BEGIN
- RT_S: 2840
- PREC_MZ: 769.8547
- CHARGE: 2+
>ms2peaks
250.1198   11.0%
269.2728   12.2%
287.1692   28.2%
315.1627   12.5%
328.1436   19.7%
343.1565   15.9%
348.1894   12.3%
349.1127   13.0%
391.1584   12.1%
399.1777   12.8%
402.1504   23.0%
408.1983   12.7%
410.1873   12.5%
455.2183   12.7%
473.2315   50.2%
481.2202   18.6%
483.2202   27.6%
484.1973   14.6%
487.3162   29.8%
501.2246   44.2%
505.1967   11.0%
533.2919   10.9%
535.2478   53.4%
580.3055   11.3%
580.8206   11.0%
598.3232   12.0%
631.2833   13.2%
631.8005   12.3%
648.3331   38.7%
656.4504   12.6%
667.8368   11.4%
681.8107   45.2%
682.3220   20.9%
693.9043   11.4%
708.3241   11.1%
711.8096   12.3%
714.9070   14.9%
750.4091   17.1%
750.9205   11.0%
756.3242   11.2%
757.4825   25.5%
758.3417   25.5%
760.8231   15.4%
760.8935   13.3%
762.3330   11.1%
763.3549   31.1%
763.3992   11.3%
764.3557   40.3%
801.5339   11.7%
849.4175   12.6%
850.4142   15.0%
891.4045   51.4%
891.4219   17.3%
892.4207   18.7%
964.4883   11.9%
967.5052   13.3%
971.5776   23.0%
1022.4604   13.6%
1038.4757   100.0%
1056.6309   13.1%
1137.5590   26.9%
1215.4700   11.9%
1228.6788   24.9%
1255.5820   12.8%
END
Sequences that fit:
  GTQDVFQDIQEMK - 99%
Molecular formula: C65H103N17O24S; Precursor error: -8.7 ppm; Intensity explained: 42%; Bond coverage: 6 of 12; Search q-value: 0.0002; Cleavage: one end was not made by the enzyme; Stretches of unproven order: G1-D4, Q10-K13
Peak labels: 343.1565: int(QDV); 391.1584: int(FQD); 402.1504: b4; 473.2315: a5; 483.2202: b5-H2O; 484.1973: b5-NH3; 501.2246: b5; 535.2478: y4; 648.3331: y5; 681.8107: y11-H2O(2+); 758.3417: b7-H2O; 763.3549: y6; 891.4219: y7; 892.4207: y7 13C; 1038.4757: y8; 1137.5590: y9

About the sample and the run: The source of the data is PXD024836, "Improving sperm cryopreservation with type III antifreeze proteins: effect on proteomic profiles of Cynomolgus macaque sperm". Recorded for this sample: organism: Macaca fascicularis; material: sperm. The peptides result from digestion with trypsin. Spectra were acquired on timsTOF Pro.